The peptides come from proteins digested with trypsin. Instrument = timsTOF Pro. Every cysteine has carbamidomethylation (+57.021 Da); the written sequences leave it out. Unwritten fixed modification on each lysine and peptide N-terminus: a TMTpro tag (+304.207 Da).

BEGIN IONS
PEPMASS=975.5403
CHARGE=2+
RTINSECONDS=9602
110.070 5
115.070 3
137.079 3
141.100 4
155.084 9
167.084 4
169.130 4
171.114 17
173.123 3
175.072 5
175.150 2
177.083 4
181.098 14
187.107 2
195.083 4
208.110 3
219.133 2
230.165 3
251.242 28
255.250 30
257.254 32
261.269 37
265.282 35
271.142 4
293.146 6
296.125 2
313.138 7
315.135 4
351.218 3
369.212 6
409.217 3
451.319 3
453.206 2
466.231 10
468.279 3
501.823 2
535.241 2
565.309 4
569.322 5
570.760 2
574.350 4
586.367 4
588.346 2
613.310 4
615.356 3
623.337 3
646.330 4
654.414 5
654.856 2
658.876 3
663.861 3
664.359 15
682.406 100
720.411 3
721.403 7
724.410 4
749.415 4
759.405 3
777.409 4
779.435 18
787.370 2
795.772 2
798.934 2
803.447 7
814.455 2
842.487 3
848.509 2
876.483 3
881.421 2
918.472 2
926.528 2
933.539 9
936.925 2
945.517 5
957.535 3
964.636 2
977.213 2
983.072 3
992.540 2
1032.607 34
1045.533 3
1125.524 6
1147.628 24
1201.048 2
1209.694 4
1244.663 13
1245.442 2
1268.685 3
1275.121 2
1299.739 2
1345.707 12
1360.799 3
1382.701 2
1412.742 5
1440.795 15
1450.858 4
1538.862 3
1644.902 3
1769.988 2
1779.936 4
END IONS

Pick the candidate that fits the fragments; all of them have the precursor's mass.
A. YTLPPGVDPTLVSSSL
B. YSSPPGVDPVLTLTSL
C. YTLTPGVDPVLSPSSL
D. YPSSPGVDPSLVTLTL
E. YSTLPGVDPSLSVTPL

A fits best. Series b and y, matched ions: 13 for A, 3 for B, 6 for C, 2 for D and 1 for E.

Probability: 99%
Fragment ions:
219.13,y2
466.23,int PPGVD
468.28,b1
569.32,b2
654.41,a3
682.41,b3
803.45,y8
918.47,y9
933.54,b6
1032.61,b7
1147.63,b8
1244.66,b9
1268.69,y13
1345.71,b10
1440.80,b11-H2O
1644.90,b13